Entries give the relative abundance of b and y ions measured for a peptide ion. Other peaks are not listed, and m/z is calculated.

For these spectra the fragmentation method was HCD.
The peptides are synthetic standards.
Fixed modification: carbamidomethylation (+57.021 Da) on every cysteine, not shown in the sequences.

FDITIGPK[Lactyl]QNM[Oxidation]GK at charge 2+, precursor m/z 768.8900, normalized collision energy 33
147.113;8 <y1>
204.134;5 <y2>
263.103;40 <b2>
351.170;5 <y3>
376.187;18 <b3>
445.724;10 <y7++>
465.213;16 <y4>
474.234;20 <y8++>
477.234;24 <b4>
530.776;6 <y9++>
593.271;9 <y5>
647.340;2 <b6>
744.393;4 <b7>
793.387;6 <y6>
890.440;33 <y7>
947.461;100 <y8>
1060.546;20 <y9>
1161.593;15 <y10>
1274.677;2 <y11>

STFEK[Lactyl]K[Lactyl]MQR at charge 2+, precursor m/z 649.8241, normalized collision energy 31
175.119;100 <y1>
189.087;30 <b2>
303.178;32 <y2>
333.161;12 <b5++>
336.155;17 <b3>
417.729;16 <y5++>
434.218;57 <y3>
465.198;12 <b4>
482.250;7 <y6++>
555.784;33 <y7++>
634.334;83 <y4>
665.314;1 <b5>
834.450;64 <y5>
963.493;88 <y6>
996.471;5 <b7>
1110.561;40 <y7>
1124.529;4 <b8>

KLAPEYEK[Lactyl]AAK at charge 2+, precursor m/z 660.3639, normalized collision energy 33
147.113;11 <y1>
218.150;8 <y2>
242.186;8 <b2>
289.187;4 <y3>
313.223;25 <b3>
489.303;12 <y4>
504.256;22 <y8++>
539.319;1 <b5>
539.774;6 <y9++>
618.346;6 <y5>
702.382;1 <b6>
781.409;15 <y6>
831.425;3 <b7>
910.452;9 <y7>
1007.504;100 <y8>
1031.541;3 <b8>
1078.542;62 <y9>
1102.578;6 <b9>
1173.615;4 <b10>
1191.626;22 <y10>

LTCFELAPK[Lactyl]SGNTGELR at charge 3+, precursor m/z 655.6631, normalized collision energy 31
175.119;100 <y1>
209.126;6 <y3++>
215.139;13 <b2>
288.203;19 <y2>
517.267;20 <y9++>
565.794;75 <y10++>
601.312;21 <y11++>
689.358;13 <y6>
722.376;2 <y13++>
746.379;47 <y7>
833.411;72 <y8>
1033.527;11 <y9>
1130.580;24 <y10>
1132.571;1 <b9>

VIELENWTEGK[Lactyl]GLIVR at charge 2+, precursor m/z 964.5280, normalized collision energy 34
175.119;46 <y1>
213.160;68 <b2>
274.187;17 <y2>
342.202;57 <b3>
387.271;20 <y3>
455.286;9 <b4>
500.355;4 <y4>
557.377;34 <y5>
584.329;4 <b5>
698.372;4 <b6>
757.493;7 <y6>
814.515;63 <y7>
884.451;4 <b7>
943.557;39 <y8>
1044.605;100 <y9>
1114.542;3 <b9>
1230.684;47 <y10>
1344.727;63 <y11>
1473.770;35 <y12>
1586.854;18 <y13>
1715.896;12 <y14>

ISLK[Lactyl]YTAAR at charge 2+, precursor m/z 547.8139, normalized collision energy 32
175.119;14 <y1>
201.123;44 <b2>
246.156;5 <y2>
257.665;1 <b4++>
314.207;17 <b3>
317.193;11 <y3>
391.214;18 <y6++>
418.241;34 <y4>
425.239;1 <b7++>
447.756;17 <y7++>
491.272;4 <y8++>
514.324;4 <b4>
581.304;100 <y5>
778.435;1 <b6>
781.420;62 <y6>
894.504;41 <y7>
981.536;45 <y8>